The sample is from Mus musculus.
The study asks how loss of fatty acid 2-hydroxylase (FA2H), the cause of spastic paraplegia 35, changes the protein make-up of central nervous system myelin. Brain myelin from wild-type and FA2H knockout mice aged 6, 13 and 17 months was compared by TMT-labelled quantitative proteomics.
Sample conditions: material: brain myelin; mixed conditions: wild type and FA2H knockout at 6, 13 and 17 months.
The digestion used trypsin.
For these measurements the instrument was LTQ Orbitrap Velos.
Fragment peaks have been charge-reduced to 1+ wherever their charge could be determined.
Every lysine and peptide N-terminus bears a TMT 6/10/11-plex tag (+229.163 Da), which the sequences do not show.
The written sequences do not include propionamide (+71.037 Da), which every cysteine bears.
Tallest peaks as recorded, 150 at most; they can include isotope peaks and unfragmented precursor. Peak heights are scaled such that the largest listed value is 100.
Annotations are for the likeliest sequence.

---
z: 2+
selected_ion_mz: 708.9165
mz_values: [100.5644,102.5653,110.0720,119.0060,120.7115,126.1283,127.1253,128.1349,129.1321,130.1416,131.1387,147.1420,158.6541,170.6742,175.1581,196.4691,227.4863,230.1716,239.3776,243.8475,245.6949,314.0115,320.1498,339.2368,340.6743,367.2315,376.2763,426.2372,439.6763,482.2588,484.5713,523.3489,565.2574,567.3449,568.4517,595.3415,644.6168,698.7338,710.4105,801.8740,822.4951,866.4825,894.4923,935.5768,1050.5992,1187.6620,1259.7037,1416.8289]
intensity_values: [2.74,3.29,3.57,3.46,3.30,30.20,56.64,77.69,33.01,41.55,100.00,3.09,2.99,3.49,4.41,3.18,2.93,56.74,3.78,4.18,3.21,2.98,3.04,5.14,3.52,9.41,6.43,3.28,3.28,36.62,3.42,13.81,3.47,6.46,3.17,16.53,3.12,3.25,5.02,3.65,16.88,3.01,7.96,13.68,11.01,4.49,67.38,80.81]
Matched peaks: 376.2763 is y1 +K; 523.3489 is y2 +F; 822.4951 is y5 +IGE; 935.5768 is y6 +I; 1050.5992 is y7 +D; 367.2315 is b1 +H; 482.2588 is b2 +D; 595.3415 is b3 +I; 894.4923 is b6 +IGE; 339.2368 is a1; 567.3449 is a3; 1416.8289 is prec; 110.0720 is immonium H; 230.1716 is cleaved tag; 126.1283 is tag reporter; 127.1253 is tag reporter; 128.1349 is tag reporter; 129.1321 is tag reporter; 130.1416 is tag reporter; 131.1387 is tag reporter
Sequences that fit:
- HDIIGEFK - 0.99
Monoisotopic mass: 1415.8178 Da | Precursor error: +0.4 ppm | Intensity explained: 80% | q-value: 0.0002 | Protein match: Synaptotagmin-1 (Syt1, P46096) | Taxon: Mus musculus | Order not shown by the fragments: I4-E6